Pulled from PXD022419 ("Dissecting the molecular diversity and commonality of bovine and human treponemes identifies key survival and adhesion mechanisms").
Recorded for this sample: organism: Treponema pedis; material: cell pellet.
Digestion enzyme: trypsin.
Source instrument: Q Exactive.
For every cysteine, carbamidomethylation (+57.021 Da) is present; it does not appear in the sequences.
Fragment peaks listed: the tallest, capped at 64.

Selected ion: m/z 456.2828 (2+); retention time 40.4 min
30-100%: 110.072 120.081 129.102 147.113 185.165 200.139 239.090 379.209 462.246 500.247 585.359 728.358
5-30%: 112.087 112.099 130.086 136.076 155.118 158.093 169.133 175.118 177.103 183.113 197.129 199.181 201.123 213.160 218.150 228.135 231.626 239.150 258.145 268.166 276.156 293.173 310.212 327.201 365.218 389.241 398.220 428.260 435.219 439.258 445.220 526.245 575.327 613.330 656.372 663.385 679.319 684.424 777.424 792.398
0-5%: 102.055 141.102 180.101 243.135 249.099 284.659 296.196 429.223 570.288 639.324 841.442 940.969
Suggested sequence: NLVPVLEK (98%)
Modified residues: none
Calculated monoisotopic mass: 910.5488 Da
Bond coverage: 5 of 7
Neutral mass: 910.551 Da
Fragment ions: 147.113 -> y1+, 276.156 -> y2+, 389.241 -> y3+, 585.359 -> y5+, 684.424 -> y6+, 228.135 -> b2+, 327.201 -> b3+, 129.102 -> y1-H2O+, 130.086 -> y1-NH3+, 258.145 -> y2-H2O+, 200.139 -> a2+, 296.196 -> internal VPV, 310.212 -> internal LVP, 439.258 -> internal PVLE, 102.055 -> imm. E
Further peaks fit a co-eluting peptide: VREDLDLM[Oxidation]GFR (3+), giving 175.118 -> y1+, 379.209 -> y3+, 500.247 -> b4+, 526.245 -> y4+, 613.330 -> b5+, 639.324 -> y5+, 728.358 -> b6+, 841.442 -> b7+